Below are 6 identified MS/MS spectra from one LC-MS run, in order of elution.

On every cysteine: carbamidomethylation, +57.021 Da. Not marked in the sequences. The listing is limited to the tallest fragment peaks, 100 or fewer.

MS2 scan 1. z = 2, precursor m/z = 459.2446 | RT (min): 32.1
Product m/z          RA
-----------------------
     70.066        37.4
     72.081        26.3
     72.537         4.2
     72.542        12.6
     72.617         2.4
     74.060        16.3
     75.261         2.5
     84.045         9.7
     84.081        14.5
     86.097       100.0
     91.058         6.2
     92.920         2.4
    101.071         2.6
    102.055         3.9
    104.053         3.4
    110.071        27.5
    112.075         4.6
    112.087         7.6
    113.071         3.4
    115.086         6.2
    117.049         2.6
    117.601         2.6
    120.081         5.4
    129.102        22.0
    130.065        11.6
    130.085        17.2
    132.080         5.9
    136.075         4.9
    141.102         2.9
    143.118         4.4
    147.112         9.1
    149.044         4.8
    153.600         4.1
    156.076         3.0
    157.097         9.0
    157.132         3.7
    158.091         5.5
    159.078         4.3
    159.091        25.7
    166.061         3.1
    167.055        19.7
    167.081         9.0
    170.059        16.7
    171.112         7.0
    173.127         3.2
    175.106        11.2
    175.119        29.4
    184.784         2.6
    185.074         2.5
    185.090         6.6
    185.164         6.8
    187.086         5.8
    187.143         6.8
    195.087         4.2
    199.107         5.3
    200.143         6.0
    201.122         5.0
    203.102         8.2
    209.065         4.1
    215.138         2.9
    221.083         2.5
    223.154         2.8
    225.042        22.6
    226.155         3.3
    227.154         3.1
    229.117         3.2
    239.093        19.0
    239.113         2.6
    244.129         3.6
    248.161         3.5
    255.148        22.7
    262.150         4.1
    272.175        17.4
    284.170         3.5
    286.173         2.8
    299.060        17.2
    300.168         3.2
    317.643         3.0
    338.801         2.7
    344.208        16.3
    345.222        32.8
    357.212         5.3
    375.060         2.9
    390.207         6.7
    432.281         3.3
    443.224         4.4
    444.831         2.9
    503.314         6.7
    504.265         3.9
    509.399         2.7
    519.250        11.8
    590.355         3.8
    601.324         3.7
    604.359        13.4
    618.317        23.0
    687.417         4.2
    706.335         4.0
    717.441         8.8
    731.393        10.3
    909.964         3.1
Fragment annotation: 86.097 -> immonium L/I; 175.119 -> y1; 72.081 -> immonium V; 159.091 -> immonium W; 618.317 -> y5; 272.175 -> a2; 519.250 -> y4; 731.393 -> y6; 84.045 -> immonium E-H2O; 112.087 -> immonium R-NH3; 390.207 -> y3; 158.091 -> y1-NH3; 262.150 -> y2; 102.055 -> immonium E; 300.168 -> b2; 101.071 -> immonium Q
Putative peptide: WLVEQSR
How sure: near certain
Other contenders: none

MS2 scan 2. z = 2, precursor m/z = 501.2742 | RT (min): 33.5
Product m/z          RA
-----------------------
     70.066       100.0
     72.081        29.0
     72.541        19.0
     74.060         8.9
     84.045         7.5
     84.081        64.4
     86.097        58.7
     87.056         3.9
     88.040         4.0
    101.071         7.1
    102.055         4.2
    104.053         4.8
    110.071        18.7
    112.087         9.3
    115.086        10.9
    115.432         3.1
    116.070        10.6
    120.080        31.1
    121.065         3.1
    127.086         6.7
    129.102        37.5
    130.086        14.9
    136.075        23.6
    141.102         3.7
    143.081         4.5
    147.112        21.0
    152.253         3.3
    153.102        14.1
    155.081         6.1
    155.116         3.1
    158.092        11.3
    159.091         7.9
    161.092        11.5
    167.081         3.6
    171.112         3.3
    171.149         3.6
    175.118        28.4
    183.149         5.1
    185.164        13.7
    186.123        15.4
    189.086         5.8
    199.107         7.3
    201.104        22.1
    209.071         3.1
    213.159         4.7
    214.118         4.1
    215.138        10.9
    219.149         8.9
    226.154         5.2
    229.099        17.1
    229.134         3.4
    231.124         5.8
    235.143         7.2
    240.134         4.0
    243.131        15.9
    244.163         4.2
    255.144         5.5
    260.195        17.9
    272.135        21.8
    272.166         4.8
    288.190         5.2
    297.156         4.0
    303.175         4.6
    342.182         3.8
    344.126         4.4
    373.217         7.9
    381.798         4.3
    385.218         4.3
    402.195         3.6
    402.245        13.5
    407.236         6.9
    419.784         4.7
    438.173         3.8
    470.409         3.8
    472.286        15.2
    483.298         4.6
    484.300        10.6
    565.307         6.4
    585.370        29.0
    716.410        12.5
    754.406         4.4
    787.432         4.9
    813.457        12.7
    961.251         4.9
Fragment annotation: 70.066 -> immonium P; 86.097 -> immonium L/I; 585.370 -> y5; 72.081 -> immonium V; 175.118 -> y1; 472.286 -> y4; 813.457 -> y7; 716.410 -> y6; 161.092 -> a2; 158.092 -> y1-NH3; 112.087 -> immonium R-NH3; 74.060 -> immonium T; 373.217 -> y3; 407.236 -> y7^2+; 189.086 -> b2; 255.144 -> y2-NH3; 104.053 -> immonium M; 342.182 -> PML internal
Putative peptide: STPMLVTPR
How sure: near certain
Other contenders: none

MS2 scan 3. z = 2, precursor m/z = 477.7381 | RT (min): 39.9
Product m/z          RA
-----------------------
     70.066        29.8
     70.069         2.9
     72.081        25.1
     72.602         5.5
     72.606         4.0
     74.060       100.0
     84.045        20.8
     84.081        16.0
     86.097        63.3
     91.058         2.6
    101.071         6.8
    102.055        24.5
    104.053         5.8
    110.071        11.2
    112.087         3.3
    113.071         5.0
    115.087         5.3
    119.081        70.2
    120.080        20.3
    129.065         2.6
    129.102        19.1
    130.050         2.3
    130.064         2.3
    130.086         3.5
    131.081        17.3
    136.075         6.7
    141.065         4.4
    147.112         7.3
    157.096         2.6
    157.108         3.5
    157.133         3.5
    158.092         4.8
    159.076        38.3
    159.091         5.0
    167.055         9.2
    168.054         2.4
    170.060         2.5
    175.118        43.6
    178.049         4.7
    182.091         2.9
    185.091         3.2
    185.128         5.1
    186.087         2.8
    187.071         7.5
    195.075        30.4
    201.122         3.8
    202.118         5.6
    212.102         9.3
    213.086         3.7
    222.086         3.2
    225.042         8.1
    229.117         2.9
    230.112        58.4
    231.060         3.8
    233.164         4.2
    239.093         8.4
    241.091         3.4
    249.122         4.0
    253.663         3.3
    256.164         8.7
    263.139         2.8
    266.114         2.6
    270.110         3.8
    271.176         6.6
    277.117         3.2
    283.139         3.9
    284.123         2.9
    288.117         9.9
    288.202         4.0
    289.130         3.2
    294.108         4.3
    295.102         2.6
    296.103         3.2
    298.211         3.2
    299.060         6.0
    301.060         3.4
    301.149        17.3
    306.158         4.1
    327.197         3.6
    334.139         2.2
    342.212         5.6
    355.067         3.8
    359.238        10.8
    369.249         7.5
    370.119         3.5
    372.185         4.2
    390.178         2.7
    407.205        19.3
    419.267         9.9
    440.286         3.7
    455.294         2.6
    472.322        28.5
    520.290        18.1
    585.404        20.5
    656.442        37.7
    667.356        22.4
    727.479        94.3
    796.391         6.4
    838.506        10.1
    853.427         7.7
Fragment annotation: 74.060 -> a1; 86.097 -> immonium L/I; 175.118 -> y1; 159.076 -> b2; 102.055 -> immonium E; 667.356 -> y5; 84.045 -> immonium E-H2O; 120.080 -> immonium F; 407.205 -> y3; 520.290 -> y4; 131.081 -> a2; 288.117 -> b3; 853.427 -> y7; 796.391 -> y6; 104.053 -> immonium M; 158.092 -> y1-NH3; 141.065 -> b2-H2O; 306.158 -> y2; 270.110 -> b3-H2O; 157.108 -> y1-H2O; 112.087 -> immonium R-NH3; 289.130 -> y2-NH3; 390.178 -> y3-NH3; 334.139 -> GEF internal
Putative peptide: TGEFITMR
How sure: near certain
Other contenders: none

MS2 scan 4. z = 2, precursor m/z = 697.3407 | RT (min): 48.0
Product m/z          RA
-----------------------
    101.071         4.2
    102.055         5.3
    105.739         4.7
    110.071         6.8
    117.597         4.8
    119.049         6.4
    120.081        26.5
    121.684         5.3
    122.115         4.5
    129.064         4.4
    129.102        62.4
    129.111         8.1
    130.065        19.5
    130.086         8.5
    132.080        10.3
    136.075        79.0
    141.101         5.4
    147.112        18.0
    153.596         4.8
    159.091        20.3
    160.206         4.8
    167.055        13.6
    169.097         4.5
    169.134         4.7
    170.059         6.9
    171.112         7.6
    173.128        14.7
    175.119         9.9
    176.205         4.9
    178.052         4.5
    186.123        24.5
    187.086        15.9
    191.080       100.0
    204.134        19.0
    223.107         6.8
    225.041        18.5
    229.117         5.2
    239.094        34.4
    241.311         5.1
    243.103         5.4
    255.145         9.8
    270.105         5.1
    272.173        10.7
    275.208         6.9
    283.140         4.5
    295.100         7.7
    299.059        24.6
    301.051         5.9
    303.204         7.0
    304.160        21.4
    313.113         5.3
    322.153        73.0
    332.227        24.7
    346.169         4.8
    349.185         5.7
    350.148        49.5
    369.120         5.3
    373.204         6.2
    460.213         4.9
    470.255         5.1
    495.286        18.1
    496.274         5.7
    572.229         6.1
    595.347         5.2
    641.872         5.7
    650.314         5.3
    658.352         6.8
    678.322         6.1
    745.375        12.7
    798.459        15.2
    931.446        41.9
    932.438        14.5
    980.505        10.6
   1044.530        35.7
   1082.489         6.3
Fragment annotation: 136.075 -> immonium Y; 322.153 -> a2; 129.102 -> y1-H2O; 350.148 -> b2; 931.446 -> y8; 1044.530 -> y9; 332.227 -> y3; 159.091 -> immonium W; 495.286 -> y4; 147.112 -> y1; 130.086 -> y1-NH3; 275.208 -> y2; 658.352 -> y5; 349.185 -> YGK internal; 102.055 -> immonium E
Putative peptide: YWLGESYYGKK
How sure: near certain
Other contenders: none

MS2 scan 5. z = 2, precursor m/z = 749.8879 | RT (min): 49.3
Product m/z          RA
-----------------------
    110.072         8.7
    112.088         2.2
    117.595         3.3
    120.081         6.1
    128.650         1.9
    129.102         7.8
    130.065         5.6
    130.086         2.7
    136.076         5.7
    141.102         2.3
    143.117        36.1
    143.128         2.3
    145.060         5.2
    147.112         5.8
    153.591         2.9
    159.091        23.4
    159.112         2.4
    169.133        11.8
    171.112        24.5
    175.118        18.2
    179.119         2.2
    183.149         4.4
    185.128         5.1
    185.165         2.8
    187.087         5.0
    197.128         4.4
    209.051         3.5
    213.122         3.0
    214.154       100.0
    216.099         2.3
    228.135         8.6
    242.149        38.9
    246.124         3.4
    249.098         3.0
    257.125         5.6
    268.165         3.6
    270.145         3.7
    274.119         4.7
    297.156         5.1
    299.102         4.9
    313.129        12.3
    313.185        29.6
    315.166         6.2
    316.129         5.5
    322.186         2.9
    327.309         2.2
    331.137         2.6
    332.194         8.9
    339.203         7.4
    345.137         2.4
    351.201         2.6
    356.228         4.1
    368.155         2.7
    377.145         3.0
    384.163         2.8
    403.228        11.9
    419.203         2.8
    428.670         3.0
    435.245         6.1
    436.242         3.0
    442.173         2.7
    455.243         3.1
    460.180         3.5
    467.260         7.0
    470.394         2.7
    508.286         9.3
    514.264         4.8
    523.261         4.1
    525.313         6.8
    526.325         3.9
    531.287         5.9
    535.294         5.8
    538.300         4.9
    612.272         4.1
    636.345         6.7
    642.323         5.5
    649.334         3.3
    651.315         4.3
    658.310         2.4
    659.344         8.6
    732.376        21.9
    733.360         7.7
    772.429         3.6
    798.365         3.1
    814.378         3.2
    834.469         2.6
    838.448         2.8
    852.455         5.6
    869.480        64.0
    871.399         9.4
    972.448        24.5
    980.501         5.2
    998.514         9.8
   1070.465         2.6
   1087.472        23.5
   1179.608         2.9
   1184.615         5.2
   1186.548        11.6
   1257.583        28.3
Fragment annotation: 869.480 -> y8; 143.117 -> a2; 171.112 -> b2; 159.091 -> immonium W; 313.129 -> GSW-H2O internal; 403.228 -> y4; 998.514 -> y9; 332.194 -> y3; 659.344 -> y6; 228.135 -> b3; 129.102 -> y1-H2O; 339.203 -> PLQ internal; 467.260 -> PLQQ internal; 315.166 -> b4; 435.245 -> y8^2+; 531.287 -> y5; 147.112 -> y1; 257.125 -> QAG internal; 852.455 -> y8-NH3; 642.323 -> y6-NH3; 297.156 -> b4-H2O; 538.300 -> PLQQA internal; 514.264 -> y5-NH3; 612.272 -> b6-H2O; 772.429 -> y7; 460.180 -> GSWE internal; 130.086 -> y1-NH3; 331.137 -> GSW internal
Putative peptide: AVGSWEPLQQAGQK
How sure: very likely
Other contenders: none

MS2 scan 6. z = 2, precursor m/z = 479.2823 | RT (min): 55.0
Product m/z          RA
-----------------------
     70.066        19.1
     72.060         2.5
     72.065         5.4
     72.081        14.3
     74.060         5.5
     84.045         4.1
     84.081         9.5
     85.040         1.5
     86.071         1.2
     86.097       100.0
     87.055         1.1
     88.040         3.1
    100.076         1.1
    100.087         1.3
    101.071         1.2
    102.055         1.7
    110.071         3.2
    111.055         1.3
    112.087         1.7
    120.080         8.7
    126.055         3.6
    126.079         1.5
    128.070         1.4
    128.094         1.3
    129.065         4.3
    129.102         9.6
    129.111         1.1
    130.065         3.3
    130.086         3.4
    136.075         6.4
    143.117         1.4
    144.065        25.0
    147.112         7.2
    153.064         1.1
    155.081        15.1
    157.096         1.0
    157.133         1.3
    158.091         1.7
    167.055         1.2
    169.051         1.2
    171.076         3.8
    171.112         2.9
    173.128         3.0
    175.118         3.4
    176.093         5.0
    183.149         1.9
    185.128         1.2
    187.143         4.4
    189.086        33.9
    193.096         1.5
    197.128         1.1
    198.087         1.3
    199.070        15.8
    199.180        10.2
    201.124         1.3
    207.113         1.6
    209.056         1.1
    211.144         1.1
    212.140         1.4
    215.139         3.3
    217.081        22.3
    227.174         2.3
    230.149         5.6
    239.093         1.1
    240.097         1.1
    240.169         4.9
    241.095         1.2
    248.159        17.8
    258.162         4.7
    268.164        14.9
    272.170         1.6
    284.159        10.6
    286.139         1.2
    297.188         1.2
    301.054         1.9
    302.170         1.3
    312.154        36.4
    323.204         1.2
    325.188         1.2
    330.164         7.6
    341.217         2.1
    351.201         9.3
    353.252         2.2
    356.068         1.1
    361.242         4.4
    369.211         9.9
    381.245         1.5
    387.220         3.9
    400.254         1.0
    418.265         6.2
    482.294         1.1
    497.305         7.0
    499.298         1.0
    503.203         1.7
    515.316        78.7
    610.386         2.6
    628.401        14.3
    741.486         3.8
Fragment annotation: 86.097 -> immonium L/I; 515.316 -> y5; 312.154 -> b3-H2O; 189.086 -> a2; 217.081 -> b2; 70.066 -> immonium P; 248.159 -> y2; 199.070 -> b2-H2O; 155.081 -> PG internal; 268.164 -> IPG internal; 628.401 -> y6; 199.180 -> LI-CO internal; 369.211 -> PGLT internal; 129.102 -> y1-H2O; 84.081 -> immonium K-NH3; 330.164 -> b3; 147.112 -> y1; 497.305 -> y5-H2O; 418.265 -> y4; 230.149 -> y2-H2O; 74.060 -> immonium T; 258.162 -> y5^2+; 361.242 -> y3; 187.143 -> TL-CO internal; 741.486 -> y7; 130.086 -> y1-NH3; 215.139 -> TL internal; 88.040 -> a1; 171.112 -> GL internal; 610.386 -> y6-H2O; 227.174 -> LI internal; 183.149 -> IP-CO internal; 381.245 -> LIPG internal; 143.117 -> GL-CO internal; 201.124 -> y4-NH3^2+; 302.170 -> a3; 197.128 -> TL-H2O internal; 211.144 -> IP internal; 400.254 -> y4-H2O
Putative peptide: DTLIPGLTK
How sure: near certain
Other contenders: none

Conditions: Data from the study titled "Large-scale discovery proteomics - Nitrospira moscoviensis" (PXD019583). organism=Nitrospira moscoviensis. Sample details: run type: fraction series; strain: M-1; genome: NZ_CP011801.1; material: cells; medium: NOB mineral salts medium with nitrite; setting: membrane bioreactor, steady state; extract: soluble protein fraction, high pH reversed-phase fractionated; fraction: high pH fraction 4. Enzyme used for proteolysis: trypsin. The mass spectrometer used for acquisition was Q Exactive.